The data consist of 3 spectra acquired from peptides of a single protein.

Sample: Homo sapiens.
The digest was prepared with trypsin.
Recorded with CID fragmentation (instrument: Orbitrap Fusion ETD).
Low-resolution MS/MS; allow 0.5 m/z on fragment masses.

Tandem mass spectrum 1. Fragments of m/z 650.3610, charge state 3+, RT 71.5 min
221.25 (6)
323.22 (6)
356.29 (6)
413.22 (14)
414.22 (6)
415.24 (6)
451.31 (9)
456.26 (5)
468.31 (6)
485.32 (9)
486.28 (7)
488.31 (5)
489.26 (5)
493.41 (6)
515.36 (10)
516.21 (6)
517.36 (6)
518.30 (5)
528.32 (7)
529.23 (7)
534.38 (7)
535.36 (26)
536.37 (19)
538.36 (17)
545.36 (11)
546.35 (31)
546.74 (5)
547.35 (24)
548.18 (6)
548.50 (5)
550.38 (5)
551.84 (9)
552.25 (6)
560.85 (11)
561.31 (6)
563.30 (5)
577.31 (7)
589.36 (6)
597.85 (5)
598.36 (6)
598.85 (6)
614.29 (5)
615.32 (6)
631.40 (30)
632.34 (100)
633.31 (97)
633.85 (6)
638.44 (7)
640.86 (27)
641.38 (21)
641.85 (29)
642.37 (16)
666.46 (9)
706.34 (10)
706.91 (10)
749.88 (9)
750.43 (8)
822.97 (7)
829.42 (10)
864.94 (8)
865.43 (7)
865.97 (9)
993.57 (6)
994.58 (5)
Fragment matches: y2 538.36, b8 2+ 560.85, y4 829.42, b10 2+ or y10-H2O 2+ 706.34, y6 2+ 515.36, y1 451.31, b11 2+ 749.88, b8-H2O 2+ 551.84, y3 666.46, a3 563.30
Putative peptide: SK[+304.2054]AEAESLYQSK[+304.2054]
P(correct): 98%
Alternative assignments: none

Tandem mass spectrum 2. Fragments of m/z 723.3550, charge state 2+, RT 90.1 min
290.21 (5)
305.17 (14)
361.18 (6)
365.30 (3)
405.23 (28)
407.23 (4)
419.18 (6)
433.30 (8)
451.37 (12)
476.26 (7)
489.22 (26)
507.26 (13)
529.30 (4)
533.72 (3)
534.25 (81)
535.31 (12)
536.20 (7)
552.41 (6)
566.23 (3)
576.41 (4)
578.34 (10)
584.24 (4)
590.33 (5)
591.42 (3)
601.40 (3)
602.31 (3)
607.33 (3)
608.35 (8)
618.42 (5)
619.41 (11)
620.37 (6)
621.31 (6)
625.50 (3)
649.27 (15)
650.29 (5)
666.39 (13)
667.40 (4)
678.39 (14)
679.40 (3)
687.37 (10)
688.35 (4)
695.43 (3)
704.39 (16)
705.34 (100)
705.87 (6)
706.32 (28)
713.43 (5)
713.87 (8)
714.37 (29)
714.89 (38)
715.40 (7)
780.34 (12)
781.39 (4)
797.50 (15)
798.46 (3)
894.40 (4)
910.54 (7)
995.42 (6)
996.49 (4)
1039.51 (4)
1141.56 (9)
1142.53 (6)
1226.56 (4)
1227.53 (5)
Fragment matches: parent-H2O 2+ 714.37, y4 797.50, b5 649.27, y3 666.39, y1 451.37, b6 780.34, y1-H2O 433.30, b4 536.20, y5 910.54, y2 552.41, a5 621.31, b8 995.42, b5 13C 650.29, y3 13C 667.40, b7 894.40, b3 407.23, b6 13C 781.39, b8 13C 996.49, y6 1039.51, y4 13C 798.46
Putative peptide: DYQELMNTK[+304.2054]
P(correct): 90%
Alternative assignments: none

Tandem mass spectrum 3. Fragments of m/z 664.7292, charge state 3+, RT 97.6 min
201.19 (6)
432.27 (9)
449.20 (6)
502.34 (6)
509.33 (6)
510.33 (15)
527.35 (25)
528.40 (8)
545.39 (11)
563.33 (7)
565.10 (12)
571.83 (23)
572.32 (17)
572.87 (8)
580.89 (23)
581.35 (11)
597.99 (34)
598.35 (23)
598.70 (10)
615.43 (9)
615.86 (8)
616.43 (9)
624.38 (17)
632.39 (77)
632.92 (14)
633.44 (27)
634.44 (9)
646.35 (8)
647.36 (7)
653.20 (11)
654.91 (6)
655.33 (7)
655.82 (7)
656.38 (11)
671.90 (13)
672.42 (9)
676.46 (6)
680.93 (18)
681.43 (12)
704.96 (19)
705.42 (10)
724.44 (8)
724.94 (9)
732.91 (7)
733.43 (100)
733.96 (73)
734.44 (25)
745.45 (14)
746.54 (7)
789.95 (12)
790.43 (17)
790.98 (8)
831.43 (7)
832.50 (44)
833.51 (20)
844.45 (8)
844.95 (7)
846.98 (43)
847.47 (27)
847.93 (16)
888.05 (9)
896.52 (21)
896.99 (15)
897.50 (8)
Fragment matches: y12 2+ 733.43, y6 632.39, y8 832.50, y14 2+ 846.98, y15 3+ 597.99, b9 2+ 580.89, y15 2+ 896.52, y8 13C 833.51, y11 2+ 704.96, b11 2+ 680.93, b5-NH3 510.33, y9 2+ 632.92, y7 745.45, y13 2+ 789.95, y5 545.39, y4 432.27, b10-H2O 2+ or y6-NH3 615.43, y7 13C 746.54, b5-H2O 509.33, b2 201.19, y10 2+ 676.46
Putative peptide: SLVNLGGSK[+304.2054]SISISVAR
P(correct): 99%
Alternative assignments: none

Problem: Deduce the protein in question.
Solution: Keratin, type II cytoskeletal 1 (KRT1, P04264).

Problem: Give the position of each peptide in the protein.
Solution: SLVNLGGSKSISISVAR (66-82), SKAEAESLYQSK (365-376), DYQELMNTK (464-472).

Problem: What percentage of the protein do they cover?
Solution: The covered part amounts to 38 of 644 residues (6%).